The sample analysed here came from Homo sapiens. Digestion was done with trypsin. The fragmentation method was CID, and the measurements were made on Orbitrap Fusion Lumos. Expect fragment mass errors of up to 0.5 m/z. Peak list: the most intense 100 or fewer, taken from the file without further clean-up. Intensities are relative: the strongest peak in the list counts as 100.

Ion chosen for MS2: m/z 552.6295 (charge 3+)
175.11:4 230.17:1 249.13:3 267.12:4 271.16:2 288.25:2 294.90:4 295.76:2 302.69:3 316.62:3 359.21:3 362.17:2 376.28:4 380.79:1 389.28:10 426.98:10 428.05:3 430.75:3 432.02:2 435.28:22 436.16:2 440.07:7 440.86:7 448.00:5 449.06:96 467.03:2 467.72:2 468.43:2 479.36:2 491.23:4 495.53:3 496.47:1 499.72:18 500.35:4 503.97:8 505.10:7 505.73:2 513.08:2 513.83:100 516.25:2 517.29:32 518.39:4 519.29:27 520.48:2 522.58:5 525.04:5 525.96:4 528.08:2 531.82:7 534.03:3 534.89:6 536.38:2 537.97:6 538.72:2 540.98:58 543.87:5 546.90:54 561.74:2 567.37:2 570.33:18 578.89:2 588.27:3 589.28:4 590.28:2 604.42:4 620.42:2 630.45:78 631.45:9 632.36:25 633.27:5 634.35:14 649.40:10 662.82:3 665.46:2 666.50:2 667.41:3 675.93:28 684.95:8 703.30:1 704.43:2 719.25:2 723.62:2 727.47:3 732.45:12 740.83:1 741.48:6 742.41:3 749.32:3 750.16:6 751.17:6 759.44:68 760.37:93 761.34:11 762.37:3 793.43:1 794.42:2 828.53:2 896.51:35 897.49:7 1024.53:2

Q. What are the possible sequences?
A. (+229.16)-EC(+57.02)LQHELQTIR - 99%

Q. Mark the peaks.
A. 175.11 y(1), 288.25 y(2), 389.28 y(3), 517.29 y(4), 630.45 y(5), 759.44 y(6), 896.51 y(7), 1024.53 y(8), 649.40 y(10)^2, 359.21 b(1), 519.29 b(2), 632.36 b(3), 760.37 b(4), 513.83 b(6)^2, 570.33 b(7)^2, 634.35 b(8)^2, 684.95 b(9)^2, 500.35 y(4)-NH3, 503.97 y(8)-H2O^2, 675.93 b(9)-H2O^2, 491.23 a(2), 604.42 a(3), 449.06 y(7)^2 or b(5)^2, 732.45 a(4) or b(10)-H2O^2, 546.90 parent-H2O^3, 518.39 y(4) iso1, 520.48 b(2) iso1, 631.45 y(5) iso1, 633.27 b(3) iso1, 761.34 b(4) iso1

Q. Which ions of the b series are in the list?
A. b1, b2, b3, b4, b6, b7, b8 and b9.

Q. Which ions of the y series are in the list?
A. y1, y2, y3, y4, y5, y6, y7, y8 and y10.

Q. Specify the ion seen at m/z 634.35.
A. It is b(8)^2 at m/z 634.35: the first 8 residues (ECLQHELQ), charge 2+.